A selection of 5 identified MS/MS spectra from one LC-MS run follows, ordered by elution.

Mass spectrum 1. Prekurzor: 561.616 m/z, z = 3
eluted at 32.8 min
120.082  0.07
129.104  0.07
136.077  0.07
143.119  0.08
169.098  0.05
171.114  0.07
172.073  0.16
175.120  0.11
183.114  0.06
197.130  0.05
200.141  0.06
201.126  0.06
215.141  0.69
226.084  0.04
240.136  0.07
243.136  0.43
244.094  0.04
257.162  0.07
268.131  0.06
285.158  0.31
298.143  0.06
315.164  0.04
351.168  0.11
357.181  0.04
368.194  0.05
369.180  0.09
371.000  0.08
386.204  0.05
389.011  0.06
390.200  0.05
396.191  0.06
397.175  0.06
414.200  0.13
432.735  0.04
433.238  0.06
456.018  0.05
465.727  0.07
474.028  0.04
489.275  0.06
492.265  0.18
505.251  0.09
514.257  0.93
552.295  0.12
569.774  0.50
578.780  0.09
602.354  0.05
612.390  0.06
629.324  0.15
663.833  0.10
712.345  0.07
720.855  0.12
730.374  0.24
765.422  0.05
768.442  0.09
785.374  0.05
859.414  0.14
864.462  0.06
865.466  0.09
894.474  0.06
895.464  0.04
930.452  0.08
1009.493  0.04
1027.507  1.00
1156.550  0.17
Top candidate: LENGLEPAETHSMVR
Estimated probability: 0.99
Explained intensity: 78%
Backbone bonds with an ion: 12 of 14
Precursor neutral mass: 1681.826 Da
Residues whose order the peaks leave open: S12-V14
Interpreted peaks: 143.119 internal GL-CO, 169.098 internal PA, 171.114 internal GL, 172.073 internal NG, 175.120 y(1), 215.141 a(2), 226.084 internal EN-H2O, 243.136 b(2), 244.094 internal EN, 257.162 y(2)-NH3, 285.158 internal NGL, 298.143 internal EPA, 315.164 y(5)++, 357.181 b(3), 386.204 a(4), 396.191 b(4)-H2O, 397.175 b(4)-NH3, 414.200 b(4), 465.727 y(8)++, 492.265 y(4), 505.251 y(9)-H2O++, 514.257 y(9)++, 569.774 y(10)-H2O++, 578.780 y(10)++, 629.324 y(5), 663.833 y(12)++, 712.345 y(13)-NH3++, 720.855 y(13)++, 730.374 y(6), 785.374 y(14)++, 859.414 y(7), 930.452 y(8), 1009.493 y(9)-H2O, 1027.507 y(9), 1156.550 y(10)

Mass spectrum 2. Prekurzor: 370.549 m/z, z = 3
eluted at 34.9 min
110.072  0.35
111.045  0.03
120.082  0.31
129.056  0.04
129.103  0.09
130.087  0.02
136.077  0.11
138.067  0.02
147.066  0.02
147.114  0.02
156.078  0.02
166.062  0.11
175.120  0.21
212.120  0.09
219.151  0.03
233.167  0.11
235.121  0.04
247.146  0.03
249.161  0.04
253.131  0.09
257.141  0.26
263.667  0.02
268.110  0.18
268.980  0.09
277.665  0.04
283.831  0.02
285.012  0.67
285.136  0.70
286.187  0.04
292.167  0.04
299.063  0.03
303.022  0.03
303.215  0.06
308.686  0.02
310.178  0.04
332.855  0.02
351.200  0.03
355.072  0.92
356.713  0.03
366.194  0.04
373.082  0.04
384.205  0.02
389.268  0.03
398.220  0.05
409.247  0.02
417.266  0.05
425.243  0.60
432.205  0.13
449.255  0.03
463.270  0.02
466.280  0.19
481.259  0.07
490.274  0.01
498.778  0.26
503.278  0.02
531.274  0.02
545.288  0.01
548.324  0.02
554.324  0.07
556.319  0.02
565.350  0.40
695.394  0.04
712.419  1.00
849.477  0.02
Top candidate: IFHFVYKR
Estimated probability: 0.99
Explained intensity: 62%
Backbone bonds with an ion: 7 of 7
Precursor neutral mass: 1108.625 Da
Residues whose order the peaks leave open: none
Interpreted peaks: 110.072 immonium H, 120.082 immonium F, 136.077 immonium Y, 175.120 y(1), 219.151 internal FV-CO, 233.167 a(2), 247.146 internal FV, 257.141 internal FH-CO, 283.831 y(6)+++, 285.136 internal FH, 286.187 y(2)-NH3, 292.167 internal YK, 303.215 y(2), 332.855 y(7)+++, 356.713 y(5)++, 384.205 internal HFV, 398.220 b(3), 425.243 y(6)++, 432.205 internal FHF, 449.255 y(3)-NH3, 466.280 y(3), 498.778 y(7)++, 531.274 internal FHFV, 545.288 b(4), 548.324 y(4)-NH3, 565.350 y(4), 695.394 y(5)-NH3, 712.419 y(5), 849.477 y(6)

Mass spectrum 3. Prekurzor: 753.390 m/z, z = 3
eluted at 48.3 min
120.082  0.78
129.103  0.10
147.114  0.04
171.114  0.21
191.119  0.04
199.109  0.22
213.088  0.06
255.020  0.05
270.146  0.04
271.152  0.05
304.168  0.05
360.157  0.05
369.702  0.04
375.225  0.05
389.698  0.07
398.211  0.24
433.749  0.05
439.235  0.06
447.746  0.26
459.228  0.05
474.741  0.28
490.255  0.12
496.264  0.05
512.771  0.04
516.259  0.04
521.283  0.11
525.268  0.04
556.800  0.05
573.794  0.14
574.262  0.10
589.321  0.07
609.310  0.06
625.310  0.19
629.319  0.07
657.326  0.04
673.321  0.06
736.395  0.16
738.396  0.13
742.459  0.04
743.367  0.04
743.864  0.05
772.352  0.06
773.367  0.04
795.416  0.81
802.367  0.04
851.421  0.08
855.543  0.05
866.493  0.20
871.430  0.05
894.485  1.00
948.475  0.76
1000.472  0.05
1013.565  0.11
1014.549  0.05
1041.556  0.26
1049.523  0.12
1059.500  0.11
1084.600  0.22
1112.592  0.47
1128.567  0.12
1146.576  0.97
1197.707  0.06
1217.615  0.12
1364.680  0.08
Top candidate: RNPQELGVFAPTPDFVDVEK
Estimated probability: 0.99
Explained intensity: 91%
Backbone bonds with an ion: 16 of 19
Precursor neutral mass: 2257.148 Da
Residues whose order the peaks leave open: R1-N2, P3-Q4, V18-E19
Interpreted peaks: 120.082 immonium F, 129.103 y(1)-H2O, 147.114 y(1), 171.114 internal LG, 199.109 internal PT, 213.088 internal PD, 270.146 internal APT, 271.152 b(2), 304.168 internal GVF, 360.157 internal PDF, 369.702 b(6)++, 375.225 y(3), 389.698 b(7)-NH3++, 398.211 b(7)++, 439.235 b(8)-NH3++, 447.746 b(8)++, 459.228 internal PDFV, 474.741 y(8)++, 490.255 y(4), 496.264 b(4), 512.771 b(9)-NH3++, 516.259 y(9)-H2O++, 521.283 b(9)++, 525.268 y(9)++, 556.800 b(10)++, 573.794 y(10)++, 589.321 y(5), 609.310 y(11)++, 625.310 b(5), 657.326 internal PTPDFV, 673.321 internal PDFVDV, 736.395 y(6), 738.396 b(6), 795.416 b(7), 851.421 y(7), 866.493 a(8), 894.485 b(8), 948.475 y(8), 1013.565 a(9), 1041.556 b(9), 1049.523 y(9), 1084.600 a(10), 1112.592 b(10), 1128.567 y(10)-H2O, 1146.576 y(10), 1217.615 y(11), 1364.680 y(12)

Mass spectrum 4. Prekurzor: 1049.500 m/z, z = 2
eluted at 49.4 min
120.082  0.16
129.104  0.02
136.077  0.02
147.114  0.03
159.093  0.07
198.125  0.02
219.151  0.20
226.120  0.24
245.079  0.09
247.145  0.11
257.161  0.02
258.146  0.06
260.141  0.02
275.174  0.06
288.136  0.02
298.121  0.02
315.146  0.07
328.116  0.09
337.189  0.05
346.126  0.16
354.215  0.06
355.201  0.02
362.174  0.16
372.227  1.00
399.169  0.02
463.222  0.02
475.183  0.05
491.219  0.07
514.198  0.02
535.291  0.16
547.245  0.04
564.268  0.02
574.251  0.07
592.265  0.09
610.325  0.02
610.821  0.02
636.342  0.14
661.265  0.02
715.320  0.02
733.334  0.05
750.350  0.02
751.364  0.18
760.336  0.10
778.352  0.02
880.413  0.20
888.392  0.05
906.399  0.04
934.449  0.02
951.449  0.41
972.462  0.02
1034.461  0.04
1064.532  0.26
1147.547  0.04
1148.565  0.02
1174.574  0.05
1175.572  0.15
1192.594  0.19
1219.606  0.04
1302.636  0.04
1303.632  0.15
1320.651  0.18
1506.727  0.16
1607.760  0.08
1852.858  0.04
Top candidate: FVDETWQQLAEDTYPQK
Estimated probability: 0.99
Explained intensity: 93%
Backbone bonds with an ion: 15 of 16
Precursor neutral mass: 2096.985 Da
Residues whose order the peaks leave open: F1-V2
Interpreted peaks: 120.082 immonium F, 129.104 y(1)-H2O, 136.077 immonium Y, 147.114 y(1), 159.093 immonium W, 198.125 internal PQ-CO, 219.151 a(2), 226.120 internal PQ, 245.079 internal DE, 247.145 b(2), 257.161 y(2)-H2O, 258.146 y(2)-NH3, 260.141 internal TW-CO, 275.174 y(2), 288.136 internal TW, 315.146 internal WQ, 328.116 internal DET-H2O, 346.126 internal DET, 354.215 y(3)-H2O, 355.201 y(3)-NH3, 362.174 b(3), 372.227 y(3), 463.222 a(4), 491.219 b(4), 535.291 y(4), 564.268 a(5), 574.251 b(5)-H2O, 592.265 b(5), 636.342 y(5), 750.350 a(6), 751.364 y(6), 760.336 b(6)-H2O, 778.352 b(6), 880.413 y(7), 888.392 b(7)-H2O, 906.399 b(7), 951.449 y(8), 1034.461 b(8), 1064.532 y(9), 1147.547 b(9), 1174.574 y(10)-H2O, 1175.572 y(10)-NH3, 1192.594 y(10), 1302.636 y(11)-H2O, 1303.632 y(11)-NH3, 1320.651 y(11), 1506.727 y(12), 1607.760 y(13)

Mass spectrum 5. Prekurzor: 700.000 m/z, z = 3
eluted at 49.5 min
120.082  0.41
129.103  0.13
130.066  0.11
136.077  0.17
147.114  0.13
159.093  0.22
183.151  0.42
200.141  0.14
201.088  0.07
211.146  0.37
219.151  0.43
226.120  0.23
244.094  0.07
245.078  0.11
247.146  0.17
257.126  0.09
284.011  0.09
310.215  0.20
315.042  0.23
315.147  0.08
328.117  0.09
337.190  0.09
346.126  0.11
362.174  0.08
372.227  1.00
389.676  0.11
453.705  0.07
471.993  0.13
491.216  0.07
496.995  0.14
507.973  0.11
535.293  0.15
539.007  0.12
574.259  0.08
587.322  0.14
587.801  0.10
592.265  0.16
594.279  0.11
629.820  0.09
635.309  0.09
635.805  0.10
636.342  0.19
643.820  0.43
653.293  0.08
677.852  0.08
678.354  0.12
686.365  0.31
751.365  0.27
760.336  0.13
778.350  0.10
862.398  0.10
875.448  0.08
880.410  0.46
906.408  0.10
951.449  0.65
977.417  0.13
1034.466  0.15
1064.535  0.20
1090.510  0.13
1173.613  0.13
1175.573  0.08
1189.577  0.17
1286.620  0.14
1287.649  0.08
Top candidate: FVDETWQQLAEDTYPQK
Estimated probability: 0.99
Explained intensity: 57%
Backbone bonds with an ion: 14 of 16
Precursor neutral mass: 2096.978 Da
Residues whose order the peaks leave open: F1-V2, P15-Q16
Interpreted peaks: 120.082 immonium F, 129.103 y(1)-H2O, 136.077 immonium Y, 147.114 y(1), 159.093 immonium W, 201.088 internal AE, 219.151 a(2), 226.120 internal PQ, 245.078 internal DE, 247.146 b(2), 257.126 internal QQ, 315.147 internal WQ, 328.117 internal DET-H2O, 346.126 internal DET, 362.174 b(3), 372.227 y(3), 491.216 b(4), 535.293 y(4), 574.259 b(5)-H2O, 587.801 y(10)-H2O++, 592.265 b(5), 636.342 y(5), 751.365 y(6), 760.336 b(6)-H2O, 778.350 b(6), 862.398 y(7)-H2O, 880.410 y(7), 906.408 b(7), 951.449 y(8), 1034.466 b(8), 1064.535 y(9), 1175.573 y(10)-NH3

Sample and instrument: Material from Homo sapiens was analysed. Fragmentation was done with HCD.